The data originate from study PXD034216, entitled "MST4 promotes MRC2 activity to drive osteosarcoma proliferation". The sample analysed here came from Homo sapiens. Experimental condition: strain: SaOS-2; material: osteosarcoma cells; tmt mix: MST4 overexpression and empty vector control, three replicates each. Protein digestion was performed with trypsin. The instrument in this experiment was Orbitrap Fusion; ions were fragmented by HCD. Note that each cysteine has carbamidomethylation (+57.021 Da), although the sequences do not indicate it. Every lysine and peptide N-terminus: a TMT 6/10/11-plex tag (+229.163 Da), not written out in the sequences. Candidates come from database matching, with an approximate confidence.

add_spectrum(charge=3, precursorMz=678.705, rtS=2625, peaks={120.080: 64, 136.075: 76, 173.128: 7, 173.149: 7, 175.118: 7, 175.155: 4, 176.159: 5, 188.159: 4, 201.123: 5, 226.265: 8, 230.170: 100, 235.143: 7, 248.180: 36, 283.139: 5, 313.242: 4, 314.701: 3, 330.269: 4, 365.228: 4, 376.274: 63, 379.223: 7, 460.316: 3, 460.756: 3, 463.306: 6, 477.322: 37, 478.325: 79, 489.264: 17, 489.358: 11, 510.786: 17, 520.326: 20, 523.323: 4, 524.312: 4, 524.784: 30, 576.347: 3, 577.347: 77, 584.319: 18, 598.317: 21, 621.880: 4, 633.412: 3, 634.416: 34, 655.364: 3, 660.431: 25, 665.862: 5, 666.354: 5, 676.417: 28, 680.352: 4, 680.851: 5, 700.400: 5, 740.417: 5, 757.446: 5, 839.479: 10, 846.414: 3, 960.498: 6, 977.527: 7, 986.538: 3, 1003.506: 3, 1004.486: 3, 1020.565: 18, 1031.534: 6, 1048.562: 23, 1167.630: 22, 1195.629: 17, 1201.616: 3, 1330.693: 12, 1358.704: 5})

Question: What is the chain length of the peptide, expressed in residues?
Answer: The peptide is 14 residues long.

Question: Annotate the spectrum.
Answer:
120.080,Imm-F
136.075,Imm-Y
230.170,tag ion
314.701,b3++
376.274,y1+
379.223,b4++
460.756,b5++
463.306,y2+
489.264,b6++
520.326,y3+
524.784,b7++
577.347,y4+
598.317,b8++
676.417,y5+
740.417,b4-NH3+
757.446,b4+
839.479,y6+
960.498,b6-NH3+
977.527,b6+
986.538,y7+
1020.565,a7+
1031.534,b7-NH3+
1048.562,b7+
1167.630,a8+
1195.629,b8+
1330.693,a9+
1358.704,b9+

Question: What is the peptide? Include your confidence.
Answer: RLEEYGAFYVGGSK
Conf.: 99%

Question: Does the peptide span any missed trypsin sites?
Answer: Cleavage did not occur after R1; the total is 1.